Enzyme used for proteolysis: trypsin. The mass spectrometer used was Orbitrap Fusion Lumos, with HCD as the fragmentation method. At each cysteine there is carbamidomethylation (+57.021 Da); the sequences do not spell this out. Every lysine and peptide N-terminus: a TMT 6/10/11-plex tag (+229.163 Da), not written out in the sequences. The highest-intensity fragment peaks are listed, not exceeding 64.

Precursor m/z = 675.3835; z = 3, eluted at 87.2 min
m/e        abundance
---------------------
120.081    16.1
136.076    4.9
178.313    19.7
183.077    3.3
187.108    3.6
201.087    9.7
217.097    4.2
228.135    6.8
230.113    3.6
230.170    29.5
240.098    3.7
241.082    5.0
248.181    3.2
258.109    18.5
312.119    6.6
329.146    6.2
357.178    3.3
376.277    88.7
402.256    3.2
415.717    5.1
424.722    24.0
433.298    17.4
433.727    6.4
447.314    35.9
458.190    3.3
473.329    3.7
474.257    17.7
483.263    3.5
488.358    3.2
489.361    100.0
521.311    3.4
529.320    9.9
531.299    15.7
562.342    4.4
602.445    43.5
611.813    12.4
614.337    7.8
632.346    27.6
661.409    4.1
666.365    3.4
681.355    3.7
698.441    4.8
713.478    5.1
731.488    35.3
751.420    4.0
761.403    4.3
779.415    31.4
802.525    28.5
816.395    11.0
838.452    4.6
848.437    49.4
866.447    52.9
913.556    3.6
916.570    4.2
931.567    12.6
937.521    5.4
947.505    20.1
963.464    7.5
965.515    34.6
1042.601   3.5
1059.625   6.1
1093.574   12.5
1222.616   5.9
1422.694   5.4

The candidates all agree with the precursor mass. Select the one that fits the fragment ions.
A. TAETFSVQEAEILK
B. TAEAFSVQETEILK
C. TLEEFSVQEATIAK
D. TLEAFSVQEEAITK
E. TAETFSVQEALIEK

A

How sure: high
Assigned peaks: 120.081 is Imm-F, 183.077 is int AE-H2O, 187.108 is int SV, 201.087 is int AE, 228.135 is int VQ, 230.113 is int QE-CO, 230.170 is whole tag, 240.098 is int QE-H2O, 258.109 is int QE, 329.146 is int QEA, 357.178 is int VQE, 376.277 is y1, 402.256 is b2, 458.190 is int QEAE, 489.361 is y2, 521.311 is y7-H2O^2, 531.299 is b3, 602.445 is y3, 614.337 is b4-H2O, 632.346 is b4, 713.478 is y4-H2O, 731.488 is y4, 751.420 is a5, 761.403 is b5-H2O, 779.415 is b5, 802.525 is y5, 838.452 is y13-H2O^2, 848.437 is b6-H2O, 866.447 is b6, 913.556 is y6-H2O, 931.567 is y6, 937.521 is a7, 947.505 is b7-H2O, 965.515 is b7, 1042.601 is y7-NH3, 1059.625 is y7, 1093.574 is b8, 1222.616 is b9, 1422.694 is b11